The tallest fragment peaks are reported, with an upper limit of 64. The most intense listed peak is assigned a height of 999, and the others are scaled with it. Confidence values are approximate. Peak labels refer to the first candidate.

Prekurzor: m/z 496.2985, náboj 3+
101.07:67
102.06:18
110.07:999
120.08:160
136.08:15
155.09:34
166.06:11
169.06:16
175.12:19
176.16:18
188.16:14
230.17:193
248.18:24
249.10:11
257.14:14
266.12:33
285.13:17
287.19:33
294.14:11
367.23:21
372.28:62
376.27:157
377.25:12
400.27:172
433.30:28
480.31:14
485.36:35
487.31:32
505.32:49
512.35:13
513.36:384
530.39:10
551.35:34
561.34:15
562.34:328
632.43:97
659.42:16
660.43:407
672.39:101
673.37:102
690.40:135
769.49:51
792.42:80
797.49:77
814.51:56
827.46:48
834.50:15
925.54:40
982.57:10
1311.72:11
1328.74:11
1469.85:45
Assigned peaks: 376.27: y1 +K(+229.16), 505.32: y2 +E, 562.34: y3 +G, 690.40: y4 +Q, 827.46: y5 +H, 287.19: b1 +(+229.16)-G, 400.27: b2 +I, 513.36: b3 +L, 660.43: b4 +F, 797.49: b5 +H, 925.54: b6 +Q, 982.57: b7 +G, 487.31: y2-H2O, 672.39: y4-H2O, 673.37: y4-NH3, 372.28: a2, 485.36: a3, 632.43: a4, 769.49: a5, 257.14: int FH-CO, 266.12: int HQ, 285.13: int FH, 101.07: Imm-Q, 102.06: Imm-E, 110.07: Imm-H, 120.08: Imm-F, 230.17: cleaved tag
Peptide call: (+229.16)-GILFHQGEK(+229.16) (99%)
Modifications: a TMT 6/10/11-plex tag on the N-terminus and a TMT 6/10/11-plex tag on K9; Calculated monoisotopic mass: 1485.8709 Da; Precursor error: +1.8 ppm; Intensity explained: 87%; Cleavages seen: 8 of 8; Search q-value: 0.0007; Neutral mass: 1485.874 Da

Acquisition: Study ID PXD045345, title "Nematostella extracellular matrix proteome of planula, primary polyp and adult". The sample originates from Nematostella vectensis. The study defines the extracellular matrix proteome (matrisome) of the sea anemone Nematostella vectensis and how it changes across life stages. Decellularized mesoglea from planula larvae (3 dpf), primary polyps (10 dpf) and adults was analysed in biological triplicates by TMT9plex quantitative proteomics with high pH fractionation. Conditions of this sample: material: decellularized mesoglea (extracellular matrix). Protein digestion was performed with trypsin. Source instrument: Q Exactive.